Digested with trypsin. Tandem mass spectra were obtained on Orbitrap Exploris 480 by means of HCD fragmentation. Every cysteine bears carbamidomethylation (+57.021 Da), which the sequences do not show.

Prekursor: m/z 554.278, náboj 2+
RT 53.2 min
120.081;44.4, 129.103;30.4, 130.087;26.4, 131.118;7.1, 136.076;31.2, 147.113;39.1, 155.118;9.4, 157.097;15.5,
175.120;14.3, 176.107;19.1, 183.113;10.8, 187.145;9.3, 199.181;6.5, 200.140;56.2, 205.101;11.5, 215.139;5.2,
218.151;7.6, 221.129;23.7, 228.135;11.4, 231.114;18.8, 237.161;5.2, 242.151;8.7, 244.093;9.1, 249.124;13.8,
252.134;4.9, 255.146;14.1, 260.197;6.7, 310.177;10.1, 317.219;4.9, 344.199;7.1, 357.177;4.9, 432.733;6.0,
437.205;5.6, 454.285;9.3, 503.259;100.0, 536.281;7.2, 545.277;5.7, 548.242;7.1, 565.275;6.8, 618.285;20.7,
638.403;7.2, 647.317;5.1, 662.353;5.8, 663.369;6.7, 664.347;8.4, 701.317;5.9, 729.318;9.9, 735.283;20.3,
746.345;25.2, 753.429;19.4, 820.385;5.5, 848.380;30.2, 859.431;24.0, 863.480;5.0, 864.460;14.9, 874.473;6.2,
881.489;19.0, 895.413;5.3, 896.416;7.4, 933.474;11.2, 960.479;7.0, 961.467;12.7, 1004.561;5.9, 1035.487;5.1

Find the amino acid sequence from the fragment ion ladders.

In neutral form, the 2+ precursor at m/z 554.278 has a mass of 1106.541 Da.

From a start of water plus a proton (19.018), the y ions read from the C-terminal end:
y1 175.120: +156.102 = R
y? 503.259: +328.139 = a gap that this step does not resolve
y? 618.285: +115.026 = D
y? 746.345: +128.060 = Q
y? 859.431: +113.086 = L/I
y? 960.479: +101.048 = T
How far from the last y ion to MH+? 147.07 = F

Result: FTLQD[gap 328.139]R, incomplete where a mass is shown. Any L could be I.

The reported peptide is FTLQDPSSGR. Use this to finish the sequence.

PSSG accounts for the 328.139 gap (calc. 328.138).
Whole peptide: calculated 1106.536 Da, measured 1106.541.

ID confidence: secure, 99%
Assignments:
120.081  immonium F
175.120  y1
221.129  a2
231.114  b2-H2O
249.124  b2
252.134  y5++
344.199  b3-H2O
357.177  internal LQD
503.259  y5
545.277  p-H2O++
618.285  y6
729.318  y7-NH3
746.345  y7
859.431  y8
960.479  y9
Looks chimeric with: NLQDALHVAK (2+, m/z 554.81): y1 147.113, y2 218.151, b2 228.135, y3 317.219, y6 638.403, y7 753.429, y8 881.489